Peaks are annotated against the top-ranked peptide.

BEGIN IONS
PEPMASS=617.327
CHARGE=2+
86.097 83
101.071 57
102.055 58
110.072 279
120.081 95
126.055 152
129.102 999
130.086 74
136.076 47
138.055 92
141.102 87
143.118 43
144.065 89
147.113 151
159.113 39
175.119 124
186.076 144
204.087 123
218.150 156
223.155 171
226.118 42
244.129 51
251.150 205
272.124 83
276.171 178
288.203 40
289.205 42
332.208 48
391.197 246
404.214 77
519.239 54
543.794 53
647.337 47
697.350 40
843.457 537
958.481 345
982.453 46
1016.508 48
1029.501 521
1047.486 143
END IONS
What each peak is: [(102.055, "immonium E"), (120.081, "immonium F"), (129.102, "y1-H2O"), (130.086, "y1-NH3"), (147.113, "y1"), (218.150, "y2"), (276.171, "b2"), (391.197, "b3"), (404.214, "y4"), (519.239, "y5"), (543.794, "y10²⁺"), (647.337, "y6"), (843.457, "y8"), (958.481, "y9"), (1016.508, "b9")]
Putative peptide: FKDPVKDGEAK - 99%
Calculated monoisotopic mass: 1232.6401 Da
Share of listed intensity explained: 53%
Protein match: V-type proton ATPase catalytic subunit A (Atp6v1a, P50516)
Protein's organism: Mus musculus

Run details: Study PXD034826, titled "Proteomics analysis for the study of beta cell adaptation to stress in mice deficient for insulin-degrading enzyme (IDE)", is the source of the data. The sample material stems from Mus musculus. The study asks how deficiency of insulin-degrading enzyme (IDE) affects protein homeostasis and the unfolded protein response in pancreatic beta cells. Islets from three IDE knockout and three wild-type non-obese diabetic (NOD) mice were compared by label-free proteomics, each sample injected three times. Sample details: strain: NOD; material: pancreatic islets. For digestion, trypsin was used. Analysis was carried out on timsTOF. Fragments with a clear isotope pattern were recalculated as singly charged ions.